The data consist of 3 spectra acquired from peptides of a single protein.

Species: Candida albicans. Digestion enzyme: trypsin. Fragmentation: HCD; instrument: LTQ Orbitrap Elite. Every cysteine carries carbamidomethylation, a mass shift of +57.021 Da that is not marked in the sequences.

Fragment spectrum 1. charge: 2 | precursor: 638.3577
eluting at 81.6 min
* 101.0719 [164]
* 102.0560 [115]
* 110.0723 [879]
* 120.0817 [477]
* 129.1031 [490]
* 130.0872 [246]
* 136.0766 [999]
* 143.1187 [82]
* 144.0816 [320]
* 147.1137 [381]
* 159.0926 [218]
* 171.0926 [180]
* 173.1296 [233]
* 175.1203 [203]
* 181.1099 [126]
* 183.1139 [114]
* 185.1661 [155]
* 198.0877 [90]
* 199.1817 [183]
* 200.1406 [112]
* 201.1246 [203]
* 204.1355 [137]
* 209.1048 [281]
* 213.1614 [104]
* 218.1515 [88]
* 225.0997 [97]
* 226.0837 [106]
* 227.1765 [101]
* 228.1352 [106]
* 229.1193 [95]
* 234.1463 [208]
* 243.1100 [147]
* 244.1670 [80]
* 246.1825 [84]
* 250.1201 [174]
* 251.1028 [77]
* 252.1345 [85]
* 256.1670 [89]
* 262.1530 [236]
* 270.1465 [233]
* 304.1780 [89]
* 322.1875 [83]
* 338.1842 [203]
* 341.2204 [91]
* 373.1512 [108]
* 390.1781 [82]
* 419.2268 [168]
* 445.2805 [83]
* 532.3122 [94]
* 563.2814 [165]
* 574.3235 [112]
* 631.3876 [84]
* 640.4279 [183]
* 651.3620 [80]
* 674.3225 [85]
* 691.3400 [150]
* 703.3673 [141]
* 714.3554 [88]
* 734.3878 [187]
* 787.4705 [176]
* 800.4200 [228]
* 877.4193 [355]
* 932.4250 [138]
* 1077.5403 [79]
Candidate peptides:
#1 QNFVGVVISQGK - 0.99
Marked peaks:
  101.07 a1
  120.08 imm F
  129.10 y1-H2O
  130.09 y1-NH3
  147.11 y1
  204.14 y2
  225.10 b2-H2O
  226.08 b2-NH3
  243.11 b2
  256.17 int VGV
  373.15 b3-NH3
  390.18 b3
  419.23 y4
  532.31 y5
  787.47 y8

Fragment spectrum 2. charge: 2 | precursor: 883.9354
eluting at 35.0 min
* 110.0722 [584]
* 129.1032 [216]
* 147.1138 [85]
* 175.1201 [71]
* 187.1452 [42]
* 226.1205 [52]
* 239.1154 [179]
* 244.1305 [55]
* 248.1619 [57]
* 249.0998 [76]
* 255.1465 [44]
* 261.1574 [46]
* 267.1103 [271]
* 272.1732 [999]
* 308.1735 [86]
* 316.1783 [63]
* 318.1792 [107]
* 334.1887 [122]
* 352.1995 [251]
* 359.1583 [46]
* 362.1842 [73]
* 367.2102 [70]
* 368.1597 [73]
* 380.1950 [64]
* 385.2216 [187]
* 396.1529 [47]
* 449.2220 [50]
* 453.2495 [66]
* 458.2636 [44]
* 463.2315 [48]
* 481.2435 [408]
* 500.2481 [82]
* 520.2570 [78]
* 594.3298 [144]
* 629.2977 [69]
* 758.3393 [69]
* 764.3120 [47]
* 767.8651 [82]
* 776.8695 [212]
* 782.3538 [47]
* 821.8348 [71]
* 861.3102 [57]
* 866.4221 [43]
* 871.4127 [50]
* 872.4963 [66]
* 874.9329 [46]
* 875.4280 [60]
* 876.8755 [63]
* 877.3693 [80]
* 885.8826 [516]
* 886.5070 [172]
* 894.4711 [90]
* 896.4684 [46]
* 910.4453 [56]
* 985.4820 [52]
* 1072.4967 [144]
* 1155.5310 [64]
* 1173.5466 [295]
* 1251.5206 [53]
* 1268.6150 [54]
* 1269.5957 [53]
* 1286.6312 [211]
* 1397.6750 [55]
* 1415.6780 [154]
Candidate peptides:
#1 LTHEITSNIEEDHTK - 0.99
Marked peaks:
  110.07 imm H
  129.10 y1-H2O
  147.11 y1
  187.15 a2
  239.12 int TH
  248.16 y2
  249.10 int HE-H2O
  267.11 int HE
  334.19 b3-H2O
  352.20 b3
  362.18 int HEI-H2O
  367.21 y3-H2O
  368.16 int THE
  380.20 int HEI
  385.22 y3
  453.25 a4
  463.23 b4-H2O
  481.24 b4
  500.25 y4
  594.33 b5
  629.30 y5
  758.34 y6
  767.87 y13-H2O^2
  776.87 y13^2
  871.41 y7
  874.93 precursor-H2O^2
  875.43 precursor-NH3^2
  1072.50 y9
  1155.53 y10-H2O
  1173.55 y10
  1268.62 y11-H2O
  1269.60 y11-NH3
  1286.63 y11
  1397.68 y12-H2O
  1415.68 y12

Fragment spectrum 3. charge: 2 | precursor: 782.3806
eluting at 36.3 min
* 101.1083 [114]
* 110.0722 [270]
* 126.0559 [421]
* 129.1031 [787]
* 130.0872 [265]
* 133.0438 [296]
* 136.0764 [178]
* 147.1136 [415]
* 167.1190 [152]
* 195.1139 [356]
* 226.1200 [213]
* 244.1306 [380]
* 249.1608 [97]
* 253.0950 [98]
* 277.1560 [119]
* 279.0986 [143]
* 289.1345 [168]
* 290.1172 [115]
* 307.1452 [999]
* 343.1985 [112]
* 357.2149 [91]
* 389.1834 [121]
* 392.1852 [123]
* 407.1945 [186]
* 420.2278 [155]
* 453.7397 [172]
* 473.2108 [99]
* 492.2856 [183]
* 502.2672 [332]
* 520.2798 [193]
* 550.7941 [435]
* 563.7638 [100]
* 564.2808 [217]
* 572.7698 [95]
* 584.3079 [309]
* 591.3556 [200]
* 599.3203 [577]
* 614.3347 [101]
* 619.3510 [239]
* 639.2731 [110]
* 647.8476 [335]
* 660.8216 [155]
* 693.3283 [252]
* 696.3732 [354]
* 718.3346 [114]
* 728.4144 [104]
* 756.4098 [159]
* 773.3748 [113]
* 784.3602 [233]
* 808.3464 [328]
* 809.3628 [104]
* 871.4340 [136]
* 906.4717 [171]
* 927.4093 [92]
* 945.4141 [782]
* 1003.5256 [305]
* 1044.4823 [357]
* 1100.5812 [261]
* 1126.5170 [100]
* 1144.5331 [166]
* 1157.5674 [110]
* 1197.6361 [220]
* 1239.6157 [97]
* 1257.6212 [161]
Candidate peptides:
#1 KDYLVHDEGSICK - 0.99
Marked peaks:
  101.11 a1
  110.07 imm H
  129.10 y1-H2O
  130.09 y1-NH3
  133.04 imm C(cam)
  136.08 imm Y
  147.11 y1
  226.12 b2-H2O
  244.13 b2
  249.16 int YL-CO
  253.10 int HD
  277.16 int YL
  279.10 int DY
  289.13 y2-H2O
  290.12 y2-NH3
  307.15 y2
  389.18 b3-H2O
  392.19 int DYL
  407.19 b3
  420.23 y3
  473.21 y8^2
  492.29 a4
  502.27 b4-H2O
  520.28 b4
  563.76 b10-H2O^2
  564.28 y5
  572.77 b10^2
  591.36 a5
  619.35 b5
  660.82 y11^2
  693.33 y6
  718.33 y12^2
  728.41 a6
  756.41 b6
  773.37 precursor-H2O^2
  871.43 b7
  927.41 y8-H2O
  945.41 y8
  1044.48 y9
  1126.52 b10-H2O
  1144.53 b10
  1157.57 y10
  1239.62 b11-H2O
  1257.62 b11
Another precursor seems to contribute: TAPPPPPPPQPPQDK [z=2] - y5 584.31, y8 906.47, y9 1003.53, y10 1100.58, y11 1197.64

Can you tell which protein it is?
Mitochondrial 37S ribosomal protein MRPS17 (CAALFM_C400660WA, Q59SJ6).

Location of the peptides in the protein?
QNFVGVVISQGK (4-15), KDYLVHDEGSICK (41-53), LTHEITSNIEEDHTK (130-144).

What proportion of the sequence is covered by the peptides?
Covered: 40 of 246 residues = 16%.